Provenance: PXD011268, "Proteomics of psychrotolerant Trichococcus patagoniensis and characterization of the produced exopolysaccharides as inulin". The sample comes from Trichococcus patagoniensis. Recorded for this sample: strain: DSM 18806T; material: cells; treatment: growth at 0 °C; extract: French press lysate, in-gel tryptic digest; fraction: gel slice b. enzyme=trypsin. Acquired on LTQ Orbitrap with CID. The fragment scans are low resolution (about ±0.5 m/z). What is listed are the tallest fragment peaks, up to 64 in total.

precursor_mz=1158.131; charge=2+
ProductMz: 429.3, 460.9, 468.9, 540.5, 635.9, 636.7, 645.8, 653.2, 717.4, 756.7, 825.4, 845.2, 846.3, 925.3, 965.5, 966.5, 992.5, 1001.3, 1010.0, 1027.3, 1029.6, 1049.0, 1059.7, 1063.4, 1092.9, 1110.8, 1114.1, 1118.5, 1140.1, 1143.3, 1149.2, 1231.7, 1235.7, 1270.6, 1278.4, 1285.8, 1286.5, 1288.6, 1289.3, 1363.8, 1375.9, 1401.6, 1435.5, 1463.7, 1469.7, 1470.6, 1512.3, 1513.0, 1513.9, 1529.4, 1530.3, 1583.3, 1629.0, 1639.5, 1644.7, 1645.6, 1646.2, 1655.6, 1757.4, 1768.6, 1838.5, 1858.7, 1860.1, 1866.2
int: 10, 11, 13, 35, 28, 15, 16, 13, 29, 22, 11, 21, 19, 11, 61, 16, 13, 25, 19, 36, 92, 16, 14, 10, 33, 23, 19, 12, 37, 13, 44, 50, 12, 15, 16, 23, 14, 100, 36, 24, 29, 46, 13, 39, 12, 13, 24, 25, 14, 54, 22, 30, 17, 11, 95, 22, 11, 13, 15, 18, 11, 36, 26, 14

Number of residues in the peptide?
It contains 23 residues.

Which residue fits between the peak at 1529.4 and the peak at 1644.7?
gap=115.3; residue=aspartate (D); residue mass=115.0

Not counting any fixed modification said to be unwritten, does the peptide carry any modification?
No, none to report.

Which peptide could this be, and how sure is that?
LSNAATIDQLGSDLAKGLLMGAR
Estimated confidence: firm, 99%

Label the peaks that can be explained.
mz,ion
653.2,b7-18
717.4,y7
845.2,y8
965.5,y19(2+)
1027.3,b10
1029.6,y10
1149.2,precursor-18(2+)
1231.7,y12
1270.6,y13-18
1286.5,b13
1288.6,y13
1401.6,y14
1470.6,b15
1529.4,y15
1530.3,y15 13C
1644.7,y16
1645.6,y16 13C
1655.6,b17
1768.6,b18
1858.7,y18

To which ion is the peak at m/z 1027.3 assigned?
Peak at m/z 1027.3, assigned b10: the first 10 residues (LSNAATIDQL), charge 1+.